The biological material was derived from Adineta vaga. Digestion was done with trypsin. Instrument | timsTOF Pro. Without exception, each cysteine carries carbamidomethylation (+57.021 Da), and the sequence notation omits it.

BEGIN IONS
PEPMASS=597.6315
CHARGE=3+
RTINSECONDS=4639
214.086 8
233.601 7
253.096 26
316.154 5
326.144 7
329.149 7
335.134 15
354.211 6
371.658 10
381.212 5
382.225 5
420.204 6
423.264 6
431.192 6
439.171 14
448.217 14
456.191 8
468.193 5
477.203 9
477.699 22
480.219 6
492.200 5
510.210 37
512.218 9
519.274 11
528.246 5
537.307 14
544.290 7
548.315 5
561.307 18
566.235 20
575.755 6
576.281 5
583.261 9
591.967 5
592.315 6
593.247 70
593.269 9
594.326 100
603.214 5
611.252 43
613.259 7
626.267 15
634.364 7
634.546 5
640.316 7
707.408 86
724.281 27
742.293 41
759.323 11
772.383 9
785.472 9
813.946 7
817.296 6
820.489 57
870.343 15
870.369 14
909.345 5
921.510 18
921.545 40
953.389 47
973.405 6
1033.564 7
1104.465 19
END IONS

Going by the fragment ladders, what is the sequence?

For the precursor at m/z 597.6315 in charge state 3+, the neutral mass is 1789.873 Da.

The y series goes from the C-terminus, and its starting value is water plus a proton (19.018):
y? 423.264: +404.246 = a gap of unknown composition
y? 537.307: +114.043 = N
y? 594.326: +57.019 = G
y? 707.408: +113.082 = L/I
y? 820.489: +113.081 = L/I
y? 921.545: +101.056 = T
MH+ - last y ion: 869.33 = a gap of unknown composition

b series (read from the N-terminus; start 1.007, a proton):
b2 253.096: +252.089 = tentatively D + H, order unknown
b3 439.171: +186.075 = W
b4 510.210: +71.039 = A
b5 611.252: +101.042 = T
b6 742.293: +131.041 = M
b7 870.369: +128.076 = Q

These steps get as far as (252.089 Da)WATMQTLLGN(404.246 Da), leaving the gaps open. Read L as L or I.

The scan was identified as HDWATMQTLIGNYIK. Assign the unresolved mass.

252.089 = HD (calculated 252.086)
404.246 = YIK (calculated 404.242)
The whole peptide comes to 1789.882 Da, against 1789.873 measured.

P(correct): 90%
Fragment ions: 253.096 [b2], 335.134 [internal-GNY], 354.211 [y6++], 371.658 [b6++], 423.264 [y3], 439.171 [b3], 448.217 [internal-IGNY], 477.203 [b8-H2O++], 477.699 [b8-NH3++], 492.200 [b4-H2O], 510.210 [b4], 537.307 [y4], 583.261 [a5], 591.967 [p-NH3+++], 593.247 [b5-H2O], 594.326 [y5], 611.252 [b5], 707.408 [y6], 724.281 [b6-H2O], 742.293 [b6], 820.489 [y7], 870.369 [b7], 921.545 [y8], 953.389 [b8-H2O]